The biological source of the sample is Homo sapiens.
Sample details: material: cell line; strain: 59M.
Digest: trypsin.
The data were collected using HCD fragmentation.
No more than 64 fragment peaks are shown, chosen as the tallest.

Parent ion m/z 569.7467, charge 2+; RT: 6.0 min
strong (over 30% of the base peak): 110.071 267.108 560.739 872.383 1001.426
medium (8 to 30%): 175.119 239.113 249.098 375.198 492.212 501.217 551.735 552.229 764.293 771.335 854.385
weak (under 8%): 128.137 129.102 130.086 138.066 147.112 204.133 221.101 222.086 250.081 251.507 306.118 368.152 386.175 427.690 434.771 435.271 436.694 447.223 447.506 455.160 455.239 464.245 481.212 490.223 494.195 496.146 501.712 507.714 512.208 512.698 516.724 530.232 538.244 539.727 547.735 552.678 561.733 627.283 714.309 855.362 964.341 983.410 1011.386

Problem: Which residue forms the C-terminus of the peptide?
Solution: Arginine (R)

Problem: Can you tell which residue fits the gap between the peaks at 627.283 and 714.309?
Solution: Gap 87.026: serine (S), residue mass 87.032.

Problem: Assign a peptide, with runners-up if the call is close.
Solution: {"HETGSHDAER": "99%"}

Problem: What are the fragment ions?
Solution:
175.119	y1
375.198	y3
490.223	y4
627.283	y5
714.309	y6
771.335	y7
386.175	y7++
872.383	y8
436.694	y8++
1001.426	y9
501.217	y9++
267.108	b2
368.152	b3
512.208	b5
764.293	b7
855.362	y8-NH3
427.690	y8-H2O++
983.410	y9-H2O
492.212	y9-H2O++
249.098	b2-H2O
494.195	b5-H2O
239.113	a2
560.739	parent-H2O++
110.071	H immonium

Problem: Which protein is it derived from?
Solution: Adenomatous polyposis coli protein (APC, P25054), residues 250 to 259.

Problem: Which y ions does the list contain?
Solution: y1, y3, y4, y5, y6, y7, y8 and y9.